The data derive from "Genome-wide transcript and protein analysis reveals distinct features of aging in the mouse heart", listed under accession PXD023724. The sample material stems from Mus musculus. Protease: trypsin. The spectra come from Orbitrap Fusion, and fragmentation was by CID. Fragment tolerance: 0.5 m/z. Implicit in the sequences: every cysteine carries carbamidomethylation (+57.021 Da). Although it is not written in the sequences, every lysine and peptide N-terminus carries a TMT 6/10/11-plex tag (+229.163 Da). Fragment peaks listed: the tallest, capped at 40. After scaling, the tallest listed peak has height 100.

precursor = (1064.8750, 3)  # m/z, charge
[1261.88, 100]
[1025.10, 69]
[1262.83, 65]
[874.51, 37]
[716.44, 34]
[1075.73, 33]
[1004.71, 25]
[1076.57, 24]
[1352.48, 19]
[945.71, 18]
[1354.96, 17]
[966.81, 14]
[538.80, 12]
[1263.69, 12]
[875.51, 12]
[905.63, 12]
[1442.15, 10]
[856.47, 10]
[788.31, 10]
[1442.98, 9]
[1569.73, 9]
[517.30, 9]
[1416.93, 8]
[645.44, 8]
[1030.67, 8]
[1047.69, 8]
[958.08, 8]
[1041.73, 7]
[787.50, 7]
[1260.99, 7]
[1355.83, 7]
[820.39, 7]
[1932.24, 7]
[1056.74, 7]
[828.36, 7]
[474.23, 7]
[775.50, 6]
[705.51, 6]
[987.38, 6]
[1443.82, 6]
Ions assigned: 517.30 [y5], 645.44 [y6], 705.51 [b5], 716.44 [y7], 787.50 [y8], 856.47 [y9-H2O], 874.51 [y9], 875.51 [y9 13C], 905.63 [b7], 945.71 [y10], 966.81 [y19^2], 1004.71 [b8], 1041.73 [y11-NH3], 1047.69 [a9], 1075.73 [b9], 1076.57 [b9 13C], 1261.88 [b10], 1262.83 [b10 13C], 1354.96 [y14], 1355.83 [y14 13C], 1442.15 [y15], 1442.98 [y15 13C], 1932.24 [y19]
Candidate: AGFEAAEVAWPYTESPQALASAAQTAGLR
Match confidence: 0.90
Mods: only the fixed ones; Monoisotopic mass: 3191.6090 Da; Taxon: Mus musculus; Measured neutral mass: 3191.603 Da; Stretches of unproven order: A1-A5, A6-E7, P11-E14, P16-L19, T25-R29